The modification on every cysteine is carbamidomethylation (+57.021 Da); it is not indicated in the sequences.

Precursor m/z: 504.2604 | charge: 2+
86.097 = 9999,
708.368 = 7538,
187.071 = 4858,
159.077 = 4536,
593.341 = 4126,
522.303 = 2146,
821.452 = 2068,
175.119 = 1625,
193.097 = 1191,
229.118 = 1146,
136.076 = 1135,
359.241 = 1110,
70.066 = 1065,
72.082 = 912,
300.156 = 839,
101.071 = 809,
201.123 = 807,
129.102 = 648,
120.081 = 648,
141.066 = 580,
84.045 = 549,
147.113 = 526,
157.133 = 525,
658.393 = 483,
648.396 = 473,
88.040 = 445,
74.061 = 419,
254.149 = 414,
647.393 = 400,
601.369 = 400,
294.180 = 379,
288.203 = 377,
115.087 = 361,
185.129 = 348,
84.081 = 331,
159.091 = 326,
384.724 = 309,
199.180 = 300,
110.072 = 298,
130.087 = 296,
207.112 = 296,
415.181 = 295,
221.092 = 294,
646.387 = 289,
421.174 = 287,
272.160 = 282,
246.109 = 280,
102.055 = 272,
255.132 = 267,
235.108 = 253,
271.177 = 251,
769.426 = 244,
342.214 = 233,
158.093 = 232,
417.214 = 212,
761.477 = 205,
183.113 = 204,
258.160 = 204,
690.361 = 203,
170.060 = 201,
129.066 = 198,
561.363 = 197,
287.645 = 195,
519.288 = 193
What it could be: {"DALDAYALR": "near certain, 99%"}
Modifications: none
Chemical formula: C44H70N12O15
Mass error: -2.1 ppm
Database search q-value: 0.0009
Peak identities: 175.12 -> y1 | 288.20 -> y2 | 359.24 -> y3 | 522.30 -> y4 | 593.34 -> y5 | 708.37 -> y6 | 821.45 -> y7 | 187.07 -> b2 | 300.16 -> b3 | 415.18 -> b4 | 158.09 -> y1-17 | 271.18 -> y2-17 | 342.21 -> y3-17 | 690.36 -> y6-18 | 88.04 -> a1 | 159.08 -> a2 | 272.16 -> a3 | 157.13 -> int(AL-28) | 185.13 -> int(AL) | 201.12 -> int(LD-28) | 207.11 -> int(AY-28) | 229.12 -> int(LD) | 235.11 -> int(AY) | 421.17 -> int(DAYA) | 86.10 -> Imm-L/I | 136.08 -> Imm-Y

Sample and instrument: The sample was sourced from Methylocystis hydrogenophila. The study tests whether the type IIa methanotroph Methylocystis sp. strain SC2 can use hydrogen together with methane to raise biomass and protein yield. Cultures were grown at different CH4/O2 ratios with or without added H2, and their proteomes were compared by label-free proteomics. Conditions of this sample: strain: SC2; material: cells. Proteins were subjected to digestion with trypsin. Spectra from Q Exactive.